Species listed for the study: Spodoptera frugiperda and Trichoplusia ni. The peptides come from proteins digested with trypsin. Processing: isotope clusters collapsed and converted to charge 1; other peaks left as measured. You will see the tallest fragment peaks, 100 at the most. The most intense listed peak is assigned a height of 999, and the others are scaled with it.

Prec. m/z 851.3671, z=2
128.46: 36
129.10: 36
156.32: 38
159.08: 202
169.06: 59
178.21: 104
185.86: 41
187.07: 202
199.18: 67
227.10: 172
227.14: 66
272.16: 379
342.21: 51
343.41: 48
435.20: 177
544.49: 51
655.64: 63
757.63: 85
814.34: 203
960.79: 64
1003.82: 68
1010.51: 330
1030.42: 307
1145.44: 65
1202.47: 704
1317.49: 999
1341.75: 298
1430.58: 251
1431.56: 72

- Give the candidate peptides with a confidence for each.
  SALLDGDTDTYDMER (prob. 99%)

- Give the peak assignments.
  435.20,y3
814.34,y6
1030.42,y8
1145.44,y9
1202.47,y10
1317.49,y11
1430.58,y12
159.08,b2
272.16,b3

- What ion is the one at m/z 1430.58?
  The ion observed at m/z 1430.58 is y12. It represents the last 12 residues (LDGDTDTYDMER), charge 1+.